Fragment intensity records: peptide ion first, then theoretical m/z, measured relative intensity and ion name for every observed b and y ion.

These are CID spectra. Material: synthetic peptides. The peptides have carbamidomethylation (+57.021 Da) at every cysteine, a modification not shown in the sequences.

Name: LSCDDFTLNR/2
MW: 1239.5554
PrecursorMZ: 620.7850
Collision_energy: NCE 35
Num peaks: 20
175.119 1 y(1)+
201.123 5 b(2)+
289.162 16 y(2)+
361.154 3 b(3)+
383.198 1 y(6)++
402.246 25 y(3)+
476.181 10 b(4)+
503.294 42 y(4)+
520.727 100 y(8)++
564.243 46 y(9)++
591.208 19 b(5)+
650.362 32 y(5)+
738.276 11 b(6)+
765.389 30 y(6)+
839.324 8 b(7)+
880.416 42 y(7)+
952.408 7 b(8)+
1040.447 38 y(8)+
1066.451 4 b(9)+
1127.479 13 y(9)+

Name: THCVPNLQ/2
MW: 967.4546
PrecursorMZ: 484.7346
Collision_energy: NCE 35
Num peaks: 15
147.076 13 y(1)+
239.114 3 b(2)+
260.160 9 y(2)+
298.136 1 b(5)++
355.158 1 b(6)++
374.203 2 y(3)+
399.145 3 b(3)+
411.700 10 b(7)++
471.256 100 y(4)+
498.213 90 b(4)+
570.325 1 y(5)+
595.266 2 b(5)+
709.309 14 b(6)+
730.355 2 y(6)+
822.393 68 b(7)+

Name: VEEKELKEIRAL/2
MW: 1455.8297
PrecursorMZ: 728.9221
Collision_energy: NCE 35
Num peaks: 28
229.118 5 b(2)+
358.161 5 b(3)+
359.240 15 y(3)+
365.235 1 y(6)++
421.777 1 y(7)++
472.324 61 y(4)+
486.256 7 b(4)+
486.298 7 y(8)++
493.264 2 b(8)++
550.345 35 y(9)++
601.367 45 y(5)+
614.867 100 y(10)++
615.298 100 b(5)+
627.856 32 b(10)++
663.375 18 b(11)++
679.388 14 y(11)++
728.383 1 b(6)+
729.462 2 y(6)+
842.546 59 y(7)+
856.477 9 b(7)+
971.588 60 y(8)+
985.520 18 b(8)+
1098.604 8 b(9)+
1099.683 13 y(9)+
1228.726 7 y(10)+
1254.705 1 b(10)+
1325.742 1 b(11)+
1357.769 1 y(11)+

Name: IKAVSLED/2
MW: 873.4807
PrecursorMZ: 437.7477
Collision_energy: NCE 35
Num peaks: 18
134.045 11 y(1)+
206.650 1 b(4)++
242.186 16 b(2)+
250.166 1 b(5)++
263.087 28 y(2)+
306.708 1 b(6)++
313.223 3 b(3)+
371.229 34 b(7)++
376.171 7 y(3)+
381.206 1 y(7)++
412.292 100 b(4)+
463.203 89 y(4)+
499.324 8 b(5)+
562.272 3 y(5)+
612.408 29 b(6)+
633.309 29 y(6)+
741.451 58 b(7)+
761.404 9 y(7)+

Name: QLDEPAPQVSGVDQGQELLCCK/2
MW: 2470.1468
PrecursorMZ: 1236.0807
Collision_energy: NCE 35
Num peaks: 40
357.177 1 b(3)+
467.174 22 y(3)+
486.219 3 b(4)+
580.258 21 y(4)+
583.272 1 b(5)+
654.309 8 b(6)+
675.313 1 y(11)++
693.342 18 y(5)+
703.824 1 y(12)++
747.340 2 y(13)++
751.362 1 b(7)+
822.385 10 y(6)+
879.421 9 b(8)+
909.430 95 y(16)++
944.948 1 y(17)++
950.443 7 y(7)+
978.489 14 b(9)+
993.475 85 y(18)++
1007.465 35 y(8)+
1057.996 28 y(19)++
1065.521 10 b(10)+
1115.509 15 y(20)++
1122.543 3 b(11)+
1135.523 45 y(9)+
1221.611 13 b(12)+
1250.550 63 y(10)+
1336.638 16 b(13)+
1349.619 9 y(11)+
1406.640 55 y(12)+
1464.697 6 b(14)+
1493.672 100 y(13)+
1521.718 1 b(15)+
1592.741 33 y(14)+
1649.777 6 b(16)+
1720.799 4 y(15)+
1778.819 4 b(17)+
1817.852 85 y(16)+
1888.889 3 y(17)+
1891.903 7 b(18)+
1985.942 16 y(18)+

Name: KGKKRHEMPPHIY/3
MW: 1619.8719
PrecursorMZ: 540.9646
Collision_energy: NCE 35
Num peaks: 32
182.081 7 y(1)+
186.124 1 b(2)+
265.142 1 y(4)++
295.165 14 y(2)+
299.711 1 b(5)++
314.219 3 b(3)+
368.240 2 b(6)++
379.189 30 y(6)++
432.762 5 b(7)++
442.314 2 b(4)+
498.282 18 b(8)++
512.239 11 y(8)++
529.277 31 y(4)+
546.808 2 b(9)++
590.290 20 y(9)++
595.335 10 b(10)++
598.415 4 b(5)+
626.330 9 y(5)+
654.338 15 y(10)++
663.864 100 b(11)++
718.385 15 y(11)++
720.406 40 b(12)++
735.474 2 b(6)+
746.896 40 y(12)++
757.370 7 y(6)+
864.516 4 b(7)+
886.413 1 y(7)+
995.557 1 b(8)+
1023.472 1 y(8)+
1092.609 1 b(9)+
1179.573 1 y(9)+
1189.662 1 b(10)+

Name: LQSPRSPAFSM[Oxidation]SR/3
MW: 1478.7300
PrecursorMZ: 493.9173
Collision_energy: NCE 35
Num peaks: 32
175.119 3 y(1)+
205.097 1 y(3)++
242.150 27 b(2)+
248.613 1 y(4)++
262.151 1 y(2)+
322.147 6 y(5)++
329.182 5 b(3)+
357.666 1 y(6)++
383.714 1 b(7)++
406.192 2 y(7)++
409.186 4 y(3)+
419.233 2 b(8)++
426.235 1 b(4)+
449.708 2 y(8)++
496.218 1 y(4)+
527.759 1 y(9)++
536.283 1 b(10)++
576.285 32 y(10)++
582.336 1 b(5)+
609.800 1 b(11)++
619.801 100 y(11)++
643.287 6 y(5)+
653.316 2 b(12)++
669.368 1 b(6)+
683.830 10 y(12)++
714.324 1 y(6)+
766.421 1 b(7)+
811.377 2 y(7)+
837.458 2 b(8)+
898.409 1 y(8)+
984.526 1 b(9)+
1054.510 1 y(9)+